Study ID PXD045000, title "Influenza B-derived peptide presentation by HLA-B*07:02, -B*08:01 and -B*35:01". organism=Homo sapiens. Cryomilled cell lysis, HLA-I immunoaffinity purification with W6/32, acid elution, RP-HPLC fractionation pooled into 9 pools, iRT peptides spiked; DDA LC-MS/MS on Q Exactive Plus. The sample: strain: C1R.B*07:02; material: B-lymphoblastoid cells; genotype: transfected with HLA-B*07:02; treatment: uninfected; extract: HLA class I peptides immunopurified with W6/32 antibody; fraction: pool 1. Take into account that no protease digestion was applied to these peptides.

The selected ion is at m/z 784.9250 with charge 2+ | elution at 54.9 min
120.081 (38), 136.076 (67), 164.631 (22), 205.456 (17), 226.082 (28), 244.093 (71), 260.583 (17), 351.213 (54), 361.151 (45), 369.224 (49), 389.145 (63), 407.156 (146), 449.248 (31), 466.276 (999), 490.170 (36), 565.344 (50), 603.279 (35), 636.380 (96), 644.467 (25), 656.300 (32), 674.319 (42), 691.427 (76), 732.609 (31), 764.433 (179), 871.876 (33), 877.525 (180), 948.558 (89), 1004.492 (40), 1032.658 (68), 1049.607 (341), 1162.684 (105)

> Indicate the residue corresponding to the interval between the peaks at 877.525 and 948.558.
The separation is 71.033, consistent with alanine (A) at residue mass 71.037.

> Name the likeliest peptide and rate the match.
- ENYITALQAVPPRP 0.99

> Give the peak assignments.
466.28 is y(4); 1049.61 is y(10); 877.53 is y(8); 764.43 is y(7); 407.16 is b(3); 1162.68 is y(11); 636.38 is y(6); 948.56 is y(9); 244.09 is b(2); 136.08 is Y immonium; 389.15 is b(3)-H2O; 351.21 is y(3)-H2O; 565.34 is y(5); 369.22 is y(3); 674.32 is b(6)-H2O; 1004.49 is b(9); 603.28 is b(5)-H2O; 449.25 is y(4)-NH3; 226.08 is b(2)-H2O